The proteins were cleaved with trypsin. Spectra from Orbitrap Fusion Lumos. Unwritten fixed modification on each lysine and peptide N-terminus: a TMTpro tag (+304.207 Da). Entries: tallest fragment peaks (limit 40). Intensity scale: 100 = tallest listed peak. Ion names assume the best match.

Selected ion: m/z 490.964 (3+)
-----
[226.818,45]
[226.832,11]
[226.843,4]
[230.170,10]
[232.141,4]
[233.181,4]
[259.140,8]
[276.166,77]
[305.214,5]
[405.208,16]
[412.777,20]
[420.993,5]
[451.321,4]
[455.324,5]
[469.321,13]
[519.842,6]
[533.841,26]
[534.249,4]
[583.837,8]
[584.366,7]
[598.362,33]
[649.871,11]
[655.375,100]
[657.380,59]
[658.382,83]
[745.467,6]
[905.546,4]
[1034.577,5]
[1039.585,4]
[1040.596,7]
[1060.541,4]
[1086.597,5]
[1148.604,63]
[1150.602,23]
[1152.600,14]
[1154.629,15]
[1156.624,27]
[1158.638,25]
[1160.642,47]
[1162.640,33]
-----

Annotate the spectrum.
y2-NH3	259.140
y2	276.166
whole tag	305.214
y3	405.208
b2^2	412.777
b3^2	469.321
b4^2	533.841
y4	534.249
b5^2	598.362

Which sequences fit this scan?
1. SKIEETR - probable

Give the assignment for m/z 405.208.
At m/z 405.208: y3, corresponding to the last 3 residues (ETR), charge 1+.

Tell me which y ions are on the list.
y2, y3 and y4.

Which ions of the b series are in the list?
b2, b3, b4 and b5.

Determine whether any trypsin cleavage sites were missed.
The count is 1, after K2.